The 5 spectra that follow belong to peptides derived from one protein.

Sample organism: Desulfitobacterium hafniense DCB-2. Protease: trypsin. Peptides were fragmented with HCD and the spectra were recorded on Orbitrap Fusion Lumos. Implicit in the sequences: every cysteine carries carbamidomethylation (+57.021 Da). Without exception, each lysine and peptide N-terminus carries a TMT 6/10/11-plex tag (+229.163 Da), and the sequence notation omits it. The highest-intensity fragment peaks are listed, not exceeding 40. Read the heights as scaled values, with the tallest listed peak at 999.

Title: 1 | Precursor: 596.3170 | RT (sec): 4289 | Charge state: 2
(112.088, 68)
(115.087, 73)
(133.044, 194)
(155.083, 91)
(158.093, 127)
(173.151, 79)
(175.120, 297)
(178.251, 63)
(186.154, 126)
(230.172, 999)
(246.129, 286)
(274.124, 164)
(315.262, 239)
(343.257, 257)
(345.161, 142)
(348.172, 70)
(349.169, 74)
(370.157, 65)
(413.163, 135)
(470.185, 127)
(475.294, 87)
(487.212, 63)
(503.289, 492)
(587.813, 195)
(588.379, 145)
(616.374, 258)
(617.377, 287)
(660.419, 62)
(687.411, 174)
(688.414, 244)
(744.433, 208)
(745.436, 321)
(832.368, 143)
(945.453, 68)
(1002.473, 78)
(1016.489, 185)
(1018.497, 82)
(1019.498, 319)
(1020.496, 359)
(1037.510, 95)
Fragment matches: 175.120: y1; 343.257: b1; 503.289: b2; 616.374: b3; 687.411: b4; 744.433: b5; 158.093: y1-NH3; 487.212: y4-H2O; 315.262: a1; 475.294: a2; 588.379: a3; 345.161: int. CLA; 112.088: imm(R-NH3); 133.044: imm(C(cam)); 230.172: tag ion
Ranking:
1) ICLAGP(+15.99)CR (90%)

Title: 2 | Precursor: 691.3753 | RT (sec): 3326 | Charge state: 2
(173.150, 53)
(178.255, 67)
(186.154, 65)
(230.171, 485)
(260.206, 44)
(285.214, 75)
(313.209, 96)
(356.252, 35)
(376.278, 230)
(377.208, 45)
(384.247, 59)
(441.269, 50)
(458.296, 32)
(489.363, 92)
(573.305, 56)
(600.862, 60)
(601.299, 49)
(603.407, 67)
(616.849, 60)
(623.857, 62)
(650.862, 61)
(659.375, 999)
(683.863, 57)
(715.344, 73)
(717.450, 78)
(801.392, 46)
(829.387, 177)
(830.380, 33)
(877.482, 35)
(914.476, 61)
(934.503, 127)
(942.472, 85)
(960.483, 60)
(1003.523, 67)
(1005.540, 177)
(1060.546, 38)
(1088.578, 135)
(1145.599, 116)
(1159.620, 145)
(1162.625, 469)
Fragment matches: 376.278: y1; 489.363: y2; 603.407: y3; 717.450: y4; 877.482: y5; 934.503: y6; 1005.540: y7; 377.208: b1; 384.247: b2-CH4SO; 441.269: b3-CH4SO; 601.299: b4-CH4SO; 715.344: b5-CH4SO; 829.387: b6-CH4SO; 942.472: b7-CH4SO; 659.375: parent-CH4SO 2+; 230.171: tag ion
Ranking:
1) M(+15.99)AGCNNLK (99%)

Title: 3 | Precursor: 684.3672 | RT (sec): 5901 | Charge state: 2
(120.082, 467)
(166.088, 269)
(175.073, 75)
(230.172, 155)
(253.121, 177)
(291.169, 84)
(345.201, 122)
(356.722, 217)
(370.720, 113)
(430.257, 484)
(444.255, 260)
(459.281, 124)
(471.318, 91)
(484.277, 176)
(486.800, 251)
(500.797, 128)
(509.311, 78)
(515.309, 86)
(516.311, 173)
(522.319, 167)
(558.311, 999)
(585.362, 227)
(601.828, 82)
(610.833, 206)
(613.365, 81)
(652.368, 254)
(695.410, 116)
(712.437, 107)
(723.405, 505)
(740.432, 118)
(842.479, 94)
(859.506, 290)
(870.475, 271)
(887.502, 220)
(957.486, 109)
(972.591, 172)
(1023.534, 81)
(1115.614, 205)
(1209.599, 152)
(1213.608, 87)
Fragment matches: 166.088: y1; 253.121: y2; 1023.534: y9; 345.201: b1; 740.432: b5; 370.720: b5 2+; 887.502: b6; 444.255: b6 2+; 500.797: b7 2+; 1115.614: b8; 558.311: b8 2+; 601.828: b9 2+; 484.277: b2-NH3; 652.368: b4-NH3; 723.405: b5-NH3; 870.475: b6-NH3; 712.437: a5; 859.506: a6; 120.082: imm(F); 230.172: tag ion
Ranking:
1) DRPAAFLDSF (99%)

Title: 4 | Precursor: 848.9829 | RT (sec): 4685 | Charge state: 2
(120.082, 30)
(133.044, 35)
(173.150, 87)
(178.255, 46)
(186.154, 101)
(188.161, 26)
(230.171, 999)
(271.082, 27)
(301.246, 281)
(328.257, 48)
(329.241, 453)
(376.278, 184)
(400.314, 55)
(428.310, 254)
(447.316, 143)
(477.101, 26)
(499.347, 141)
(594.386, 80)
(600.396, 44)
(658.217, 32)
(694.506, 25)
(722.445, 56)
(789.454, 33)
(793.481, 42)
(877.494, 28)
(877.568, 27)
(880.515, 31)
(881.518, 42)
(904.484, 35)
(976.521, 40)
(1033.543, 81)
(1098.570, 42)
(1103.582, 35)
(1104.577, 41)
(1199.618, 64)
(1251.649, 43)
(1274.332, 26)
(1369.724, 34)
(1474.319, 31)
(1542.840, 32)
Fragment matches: 376.278: y1; 447.316: y2; 594.386: y3; 722.445: y5; 793.481: y6; 880.515: y7; 329.241: b1; 428.310: b2; 499.347: b3; 600.396: b4; 904.484: b7; 1103.582: b10; 1251.649: y11-H2O; 301.246: a1; 400.314: a2; 120.082: imm(F); 133.044: imm(C(cam)); 230.171: tag ion; 1104.577: b10 M+1
Ranking:
1) VVATGCSAGAFAK (99%)

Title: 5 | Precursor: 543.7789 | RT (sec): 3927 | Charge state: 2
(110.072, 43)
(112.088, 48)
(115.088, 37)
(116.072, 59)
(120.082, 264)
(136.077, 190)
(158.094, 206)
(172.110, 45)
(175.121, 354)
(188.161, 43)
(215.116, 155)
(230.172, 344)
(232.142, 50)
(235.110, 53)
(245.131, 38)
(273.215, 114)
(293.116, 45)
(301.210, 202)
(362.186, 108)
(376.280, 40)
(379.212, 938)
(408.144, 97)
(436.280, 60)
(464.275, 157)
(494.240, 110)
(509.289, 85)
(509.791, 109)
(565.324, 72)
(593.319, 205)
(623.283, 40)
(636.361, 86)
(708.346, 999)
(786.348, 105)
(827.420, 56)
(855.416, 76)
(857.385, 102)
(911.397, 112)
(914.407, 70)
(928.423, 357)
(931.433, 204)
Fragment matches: 175.121: y1; 232.142: y2; 379.212: y3; 494.240: y4; 623.283: y5; 786.348: y6; 301.210: b1; 464.275: b2; 593.319: b3; 708.346: b4; 855.416: b5; 158.094: y1-NH3; 215.116: y2-NH3; 362.186: y3-NH3; 273.215: a1; 436.280: a2; 565.324: a3; 827.420: a5; 293.116: int. YE; 408.144: int. YED; 112.088: imm(R-NH3); 120.082: imm(F); 136.077: imm(Y); 230.172: tag ion
Ranking:
1) AYEDFGR (99%)

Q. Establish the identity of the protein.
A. Carbon monoxide dehydrogenase (Dhaf_2798, B8FXA3).

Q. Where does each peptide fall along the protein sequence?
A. ICLAGPCR (70-77), AYEDFGR (170-176), DRPAAFLDSF (179-188), MAGCNNLK (464-471), VVATGCSAGAFAK (492-504).

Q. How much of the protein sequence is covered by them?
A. 46 out of 672 residues (7%).